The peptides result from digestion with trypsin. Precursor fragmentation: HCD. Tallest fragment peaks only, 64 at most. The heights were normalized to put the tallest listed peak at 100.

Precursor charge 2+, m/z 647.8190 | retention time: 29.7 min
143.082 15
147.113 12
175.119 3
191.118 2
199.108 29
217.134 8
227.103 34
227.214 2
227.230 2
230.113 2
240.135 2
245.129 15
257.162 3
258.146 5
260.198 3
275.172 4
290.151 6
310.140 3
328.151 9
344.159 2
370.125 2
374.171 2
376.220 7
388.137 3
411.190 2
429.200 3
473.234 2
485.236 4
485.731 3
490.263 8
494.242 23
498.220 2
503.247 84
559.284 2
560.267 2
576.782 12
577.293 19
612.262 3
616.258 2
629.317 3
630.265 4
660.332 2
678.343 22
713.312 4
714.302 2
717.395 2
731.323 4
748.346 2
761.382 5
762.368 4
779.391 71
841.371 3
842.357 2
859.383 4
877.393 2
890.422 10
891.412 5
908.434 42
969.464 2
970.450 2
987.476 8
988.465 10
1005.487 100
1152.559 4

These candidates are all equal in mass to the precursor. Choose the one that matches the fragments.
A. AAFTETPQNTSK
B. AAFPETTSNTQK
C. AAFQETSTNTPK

B, that is, AAFPETTSNTQK. Series b and y, matched ions: 8 for A, 14 for B and 7 for C.

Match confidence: 99%
Ion assignments: 1005.487 y9, 503.247 y9++, 779.391 y7, 908.434 y8, 227.103 int PE, 199.108 int PE-CO, 494.242 y9-H2O++, 678.343 y6, 577.293 y5, 245.129 int FP, 143.082 b2, 576.782 y10++, 147.113 y1, 890.422 y8-H2O, 988.465 y9-NH3, 328.151 int PET, 490.263 y4, 987.476 y9-H2O, 217.134 int FP-CO, 376.220 y3, 290.151 b3, 761.382 y7-H2O, 258.146 y2-NH3, 891.412 y8-NH3, 275.172 y2, 762.368 y7-NH3, 1152.559 y10, 310.140 int PET-H2O, 257.162 y2-H2O, 429.200 int PETT, 374.171 int FPE, 230.113 int TQ, 660.332 y6-H2O, 559.284 y5-H2O, 473.234 y4-NH3, 344.159 int NTQ, 560.267 y5-NH3